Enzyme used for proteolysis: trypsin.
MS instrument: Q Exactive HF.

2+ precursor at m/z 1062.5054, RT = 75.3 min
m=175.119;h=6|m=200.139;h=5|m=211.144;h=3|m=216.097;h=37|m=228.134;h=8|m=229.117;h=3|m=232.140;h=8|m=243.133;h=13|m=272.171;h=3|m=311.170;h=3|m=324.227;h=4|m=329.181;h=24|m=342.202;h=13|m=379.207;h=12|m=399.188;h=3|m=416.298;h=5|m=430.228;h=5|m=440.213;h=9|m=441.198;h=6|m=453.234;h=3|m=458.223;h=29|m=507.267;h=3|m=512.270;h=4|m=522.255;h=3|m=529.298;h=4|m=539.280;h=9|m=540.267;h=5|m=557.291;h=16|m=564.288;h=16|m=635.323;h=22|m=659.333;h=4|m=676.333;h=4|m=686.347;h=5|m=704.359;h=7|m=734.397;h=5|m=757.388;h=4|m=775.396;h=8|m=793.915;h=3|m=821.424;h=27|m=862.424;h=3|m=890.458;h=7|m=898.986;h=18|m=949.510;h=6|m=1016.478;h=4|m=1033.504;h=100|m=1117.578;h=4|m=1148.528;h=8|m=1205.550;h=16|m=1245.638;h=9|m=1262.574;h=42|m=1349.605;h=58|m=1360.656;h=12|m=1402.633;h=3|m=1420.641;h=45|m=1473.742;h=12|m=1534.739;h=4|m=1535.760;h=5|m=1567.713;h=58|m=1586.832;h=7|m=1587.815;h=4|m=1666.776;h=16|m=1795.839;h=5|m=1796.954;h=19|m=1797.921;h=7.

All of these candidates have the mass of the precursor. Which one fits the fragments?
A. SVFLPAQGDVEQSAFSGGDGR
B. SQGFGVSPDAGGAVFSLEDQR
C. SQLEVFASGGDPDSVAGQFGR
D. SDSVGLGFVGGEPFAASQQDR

C = SQLEVFASGGDPDSVAGQFGR.

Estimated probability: 0.99
Fragment ions: 1033.504 -> y10, 1567.713 -> y16, 1349.605 -> y14, 1420.641 -> y15, 1262.574 -> y13, 216.097 -> b2, 458.223 -> b4, 821.424 -> y8, 329.181 -> b3, 635.323 -> y6, 1205.550 -> y12, 557.291 -> b5, 564.288 -> y5, 1666.776 -> y17, 243.133 -> internal LE, 342.202 -> internal LEV, 379.207 -> y3, 440.213 -> b4-H2O, 539.280 -> b5-H2O, 232.140 -> y2, 1148.528 -> y11, 775.396 -> b7, 704.359 -> b6, 175.119 -> y1, 441.198 -> b4-NH3, 540.267 -> b5-NH3, 734.397 -> y7, 430.228 -> a4, 686.347 -> b6-H2O, 529.298 -> a5, 757.388 -> b7-H2O, 1016.478 -> y10-NH3, 229.117 -> internal EV, 1402.633 -> y15-H2O, 862.424 -> b8, 399.188 -> internal PDSV, 311.170 -> b3-H2O, 507.267 -> y4
Probably co-isolated: NITPILLDQNINNMDKLR (2+), giving 228.134 -> b2, 416.298 -> y3, 1117.578 -> y9, 1245.638 -> y10, 1360.656 -> y11, 1473.742 -> y12, 1586.832 -> y13, 1796.954 -> y15